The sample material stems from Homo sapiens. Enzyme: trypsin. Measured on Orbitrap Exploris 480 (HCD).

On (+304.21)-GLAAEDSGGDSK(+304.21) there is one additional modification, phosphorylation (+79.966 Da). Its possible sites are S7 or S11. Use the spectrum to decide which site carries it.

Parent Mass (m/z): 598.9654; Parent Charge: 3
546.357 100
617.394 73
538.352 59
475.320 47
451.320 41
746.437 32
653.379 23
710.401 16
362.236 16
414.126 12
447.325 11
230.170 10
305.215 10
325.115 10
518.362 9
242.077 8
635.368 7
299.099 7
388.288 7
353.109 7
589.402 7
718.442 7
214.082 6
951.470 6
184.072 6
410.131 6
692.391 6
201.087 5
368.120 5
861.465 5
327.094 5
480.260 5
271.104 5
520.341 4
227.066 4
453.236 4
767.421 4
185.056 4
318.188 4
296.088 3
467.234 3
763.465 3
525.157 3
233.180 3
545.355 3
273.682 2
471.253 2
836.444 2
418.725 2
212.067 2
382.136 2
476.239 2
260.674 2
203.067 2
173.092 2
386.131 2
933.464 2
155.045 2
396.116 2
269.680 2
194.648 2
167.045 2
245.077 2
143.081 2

The peptide is (+304.21)-GLAAEDS(+79.97)GGDSK(+304.21); the site is S7. ion(s): y2 at 538.352, y3 at 653.379 and y4 at 710.401 | fits: S7 | does not fit: S11.

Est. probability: 0.99
Fragment annotation: 143.081 internal AA | 173.092 internal AE-CO | 185.056 internal DS-H2O | 201.087 internal AE | 203.067 internal DS | 227.066 internal ED-H2O | 245.077 internal ED | 260.674 y2-H2O++ | 269.680 y2++ | 305.215 whole tag | 318.188 y3-H2O++ | 362.236 b1 | 418.725 y6-H3PO4++ | 447.325 a2 | 451.320 y1 | 475.320 b2 | 476.239 y7-H3PO4++ | 518.362 a3 | 520.341 y2-H2O | 538.352 y2 | 546.357 b3 | 589.402 a4 | 617.394 b4 | 635.368 y3-H2O | 653.379 y3 | 692.391 y4-H2O | 710.401 y4 | 718.442 a5 | 746.437 b5 | 767.421 y5 | 836.444 y6-H3PO4 | 861.465 b6 | 951.470 y7-H3PO4